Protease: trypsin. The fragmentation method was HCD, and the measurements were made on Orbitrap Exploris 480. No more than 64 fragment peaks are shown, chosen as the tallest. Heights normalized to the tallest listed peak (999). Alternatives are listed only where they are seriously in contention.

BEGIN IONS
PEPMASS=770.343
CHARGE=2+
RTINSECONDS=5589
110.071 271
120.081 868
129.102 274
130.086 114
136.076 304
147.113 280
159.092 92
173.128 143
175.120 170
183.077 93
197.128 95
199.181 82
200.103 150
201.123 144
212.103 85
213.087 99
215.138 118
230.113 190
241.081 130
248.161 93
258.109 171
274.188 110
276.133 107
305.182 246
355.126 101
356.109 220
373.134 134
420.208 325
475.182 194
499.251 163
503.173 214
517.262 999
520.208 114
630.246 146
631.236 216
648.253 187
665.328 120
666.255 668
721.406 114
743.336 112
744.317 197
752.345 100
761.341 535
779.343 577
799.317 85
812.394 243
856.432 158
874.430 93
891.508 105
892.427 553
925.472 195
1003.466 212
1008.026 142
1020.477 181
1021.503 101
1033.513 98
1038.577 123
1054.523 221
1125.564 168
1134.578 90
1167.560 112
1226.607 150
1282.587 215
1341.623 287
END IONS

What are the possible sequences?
{"QEDFQLLC[Methylthio]PDGTK": "high"}

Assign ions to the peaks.
y5 = 517.262, F immonium = 120.081, y6 = 666.255, y7 = 779.343, y8 = 892.427, b6 = 761.341, y4 = 420.208, y1 = 147.113, y1-H2O = 129.102, y3 = 305.182, b3-NH3 = 356.109, b5-NH3 = 631.236, y11 = 1282.587, b4-NH3 = 503.173, y9-NH3 = 1003.466, b6-NH3 = 744.317, a2 = 230.113, b5 = 648.253, y9 = 1020.477, b2 = 258.109, y5-H2O = 499.251, b7-H2O = 856.432, b5-H2O = 630.246, b3 = 373.134, b2-NH3 = 241.081, b4 = 520.208, y1-NH3 = 130.086, b6-H2O = 743.336, y10 = 1167.560, internal FQ = 276.133, b3-H2O = 355.126, internal PD = 213.087, y2 = 248.161, b7 = 874.430

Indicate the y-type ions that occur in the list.
y1, y2, y3, y4, y5, y6, y7, y8, y9, y10 and y11.

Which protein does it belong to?
Serotransferrin (Tf, P12346), residues 575 to 587; it is shared, with other genes numbering 1.